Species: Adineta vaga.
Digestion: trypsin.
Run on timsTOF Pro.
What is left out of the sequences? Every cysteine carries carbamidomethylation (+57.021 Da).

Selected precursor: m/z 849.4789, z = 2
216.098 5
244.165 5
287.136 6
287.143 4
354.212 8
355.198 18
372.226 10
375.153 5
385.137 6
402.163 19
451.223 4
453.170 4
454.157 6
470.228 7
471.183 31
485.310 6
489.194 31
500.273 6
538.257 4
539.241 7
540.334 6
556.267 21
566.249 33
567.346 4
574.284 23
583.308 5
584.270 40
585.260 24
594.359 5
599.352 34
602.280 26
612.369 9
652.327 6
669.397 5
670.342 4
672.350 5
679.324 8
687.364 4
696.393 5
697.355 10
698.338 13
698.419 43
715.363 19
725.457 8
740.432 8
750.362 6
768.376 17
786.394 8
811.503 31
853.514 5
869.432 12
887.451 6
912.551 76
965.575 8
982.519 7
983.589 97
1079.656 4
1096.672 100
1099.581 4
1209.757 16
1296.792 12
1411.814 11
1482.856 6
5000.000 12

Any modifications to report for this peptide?
No modification to report.

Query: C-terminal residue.
Residue: lysine (K).

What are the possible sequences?
NTADSILATIVNIQPK - very strong, 99%

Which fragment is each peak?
{"216.10": "b(2)", "244.17": "y(2)", "287.14": "b(3)", "354.21": "y(3)-H2O", "355.20": "y(3)-NH3", "372.23": "y(3)", "375.15": "int TADS", "385.14": "b(4)-NH3", "402.16": "b(4)", "471.18": "b(5)-H2O", "485.31": "y(4)", "489.19": "b(5)", "540.33": "y(10)-NH3²⁺", "574.28": "a(6)", "584.27": "b(6)-H2O", "599.35": "y(5)", "602.28": "b(6)", "687.36": "a(7)", "697.36": "b(7)-H2O", "698.34": "b(7)-NH3", "698.42": "y(6)", "715.36": "b(7)", "786.39": "b(8)", "811.50": "y(7)", "869.43": "b(9)-H2O", "887.45": "b(9)", "912.55": "y(8)", "965.58": "y(9)-H2O", "982.52": "b(10)-H2O", "983.59": "y(9)", "1079.66": "y(10)-NH3", "1096.67": "y(10)", "1209.76": "y(11)", "1296.79": "y(12)", "1411.81": "y(13)", "1482.86": "y(14)"}